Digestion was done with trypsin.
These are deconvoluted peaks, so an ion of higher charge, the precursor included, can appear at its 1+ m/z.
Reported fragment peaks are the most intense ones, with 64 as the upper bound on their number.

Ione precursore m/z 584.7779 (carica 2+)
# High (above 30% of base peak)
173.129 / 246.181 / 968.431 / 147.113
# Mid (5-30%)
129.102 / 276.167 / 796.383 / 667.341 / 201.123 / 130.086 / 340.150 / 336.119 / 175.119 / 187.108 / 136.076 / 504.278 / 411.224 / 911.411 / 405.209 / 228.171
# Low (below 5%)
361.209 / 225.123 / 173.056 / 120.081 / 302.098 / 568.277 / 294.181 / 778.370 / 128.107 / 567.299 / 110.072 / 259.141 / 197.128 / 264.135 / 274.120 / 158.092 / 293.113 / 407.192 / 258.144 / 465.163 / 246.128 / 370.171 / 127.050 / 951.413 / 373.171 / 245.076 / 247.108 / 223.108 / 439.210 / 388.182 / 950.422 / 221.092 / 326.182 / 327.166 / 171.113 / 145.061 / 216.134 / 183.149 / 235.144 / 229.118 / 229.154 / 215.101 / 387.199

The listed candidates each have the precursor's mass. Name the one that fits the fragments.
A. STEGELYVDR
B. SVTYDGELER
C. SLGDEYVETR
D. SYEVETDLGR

C
Count the b and y ions that match: 1 for A, 2 for B, 11 for C and 1 for D.

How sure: 99%
Explained peaks:
immonium Y	136.076
int. GD-CO	145.061
y1-NH3	158.092
int. LG	171.113
int. GD	173.056
a2	173.129
y1	175.119
b2	201.123
int. VE	229.118
int. DE	245.076
b3	258.144
y2-NH3	259.141
y2	276.167
int. EY	293.113
int. GDE	302.098
b4	373.171
y3-H2O	387.199
y3-NH3	388.182
y3	405.209
int. GDEY	465.163
y4	504.278
y5	667.341
y6-H2O	778.370
y6	796.383
y7	911.411
y8-H2O	950.422
y8-NH3	951.413
y8	968.431